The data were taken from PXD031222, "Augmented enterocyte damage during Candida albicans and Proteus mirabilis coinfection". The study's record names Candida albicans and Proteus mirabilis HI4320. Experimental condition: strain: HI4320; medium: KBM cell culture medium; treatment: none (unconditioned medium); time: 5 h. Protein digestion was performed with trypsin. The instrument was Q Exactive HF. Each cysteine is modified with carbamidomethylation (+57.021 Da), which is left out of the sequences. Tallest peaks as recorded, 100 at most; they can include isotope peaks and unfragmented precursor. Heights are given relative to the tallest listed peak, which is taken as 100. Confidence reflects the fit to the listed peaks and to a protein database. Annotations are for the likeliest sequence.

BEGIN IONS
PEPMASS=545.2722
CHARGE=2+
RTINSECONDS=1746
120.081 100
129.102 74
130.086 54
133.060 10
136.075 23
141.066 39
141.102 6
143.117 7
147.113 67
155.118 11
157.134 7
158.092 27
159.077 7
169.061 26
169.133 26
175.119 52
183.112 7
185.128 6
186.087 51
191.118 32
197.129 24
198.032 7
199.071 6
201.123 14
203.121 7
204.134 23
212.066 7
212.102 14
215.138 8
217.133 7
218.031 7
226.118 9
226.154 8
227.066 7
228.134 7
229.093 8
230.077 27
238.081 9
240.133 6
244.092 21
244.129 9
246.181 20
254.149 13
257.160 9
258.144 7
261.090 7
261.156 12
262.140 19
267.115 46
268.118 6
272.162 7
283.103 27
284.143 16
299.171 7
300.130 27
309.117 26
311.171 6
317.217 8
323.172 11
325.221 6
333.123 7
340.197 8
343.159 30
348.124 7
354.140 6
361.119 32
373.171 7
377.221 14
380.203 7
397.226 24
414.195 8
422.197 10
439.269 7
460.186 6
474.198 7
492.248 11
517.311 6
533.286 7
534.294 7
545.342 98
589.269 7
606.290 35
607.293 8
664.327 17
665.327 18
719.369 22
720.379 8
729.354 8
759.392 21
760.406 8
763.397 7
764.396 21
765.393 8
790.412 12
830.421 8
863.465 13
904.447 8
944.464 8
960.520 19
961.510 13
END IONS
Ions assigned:
129.10 → y1-H2O
130.09 → y1-NH3
147.11 → y1
158.09 → a2
169.06 → b2-NH3
186.09 → b2
246.18 → y2
283.10 → b3-NH3
299.17 → int. NAI
300.13 → b3
343.16 → int. IND
354.14 → b4-NH3
361.12 → int. NDM
377.22 → y3
414.20 → int. AIND
460.19 → int. NDMV
474.20 → int. INDM
492.25 → y4
589.27 → y5-NH3
606.29 → y5
607.29 → y5 isotope
719.37 → y6
720.38 → y6 isotope
790.41 → y7
904.45 → y8
Assignment: ANNAINDMVK
Confidence: confident, 99%
Mods: none
Chemical formula: C44H76N14O16S
Share of listed intensity explained: 34%
Bonds covered: 8 of 9
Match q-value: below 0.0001
Source protein: Chromosome partition protein (mukF, B4ET37)
Order taken from the database: A1-N2